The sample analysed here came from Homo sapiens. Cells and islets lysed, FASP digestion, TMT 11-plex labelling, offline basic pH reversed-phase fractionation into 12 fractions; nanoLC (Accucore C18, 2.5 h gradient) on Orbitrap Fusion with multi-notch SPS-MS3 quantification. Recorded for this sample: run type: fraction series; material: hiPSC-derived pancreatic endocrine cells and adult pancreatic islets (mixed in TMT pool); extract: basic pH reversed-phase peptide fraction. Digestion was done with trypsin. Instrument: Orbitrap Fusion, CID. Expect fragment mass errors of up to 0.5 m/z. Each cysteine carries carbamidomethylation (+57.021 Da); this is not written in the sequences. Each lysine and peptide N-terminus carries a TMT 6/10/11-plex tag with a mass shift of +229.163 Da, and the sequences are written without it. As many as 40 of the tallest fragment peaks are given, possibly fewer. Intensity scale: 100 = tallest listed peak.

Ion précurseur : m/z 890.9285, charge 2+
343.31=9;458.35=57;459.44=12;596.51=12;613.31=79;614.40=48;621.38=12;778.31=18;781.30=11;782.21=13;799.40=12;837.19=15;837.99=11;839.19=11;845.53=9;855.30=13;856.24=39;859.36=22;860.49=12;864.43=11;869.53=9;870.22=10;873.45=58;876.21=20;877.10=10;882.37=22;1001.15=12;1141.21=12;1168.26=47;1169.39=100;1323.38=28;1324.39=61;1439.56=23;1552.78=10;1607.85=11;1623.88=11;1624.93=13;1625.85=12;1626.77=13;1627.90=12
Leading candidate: LDYCGGSGEPGGVQR
Confidence in the match: almost certain
Modified residues: only the fixed ones | Molecular formula: C71[13C]4H118N21[15N]O26S | Calculated mass: 1779.8413 Da | Precursor error: +0.7 ppm | Intensity explained: 29% | Bonds covered: 6 of 14 | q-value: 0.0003 | From protein: SH2 domain-containing adapter protein B (SHB, Q15464) | Position in protein: 112-126 | Taxon: Homo sapiens | Neutral mass: 1779.842 Da | Order not shown by the fragments: G5-S7, G8-E9, P10-R15
Peak annotations: {"613.31": "y(6)", "799.40": "y(8)", "1323.38": "y(13)", "343.31": "b(1)", "458.35": "b(2)", "621.38": "b(3)", "781.30": "b(4)", "1168.26": "b(9)", "869.53": "y(9)-NH3"}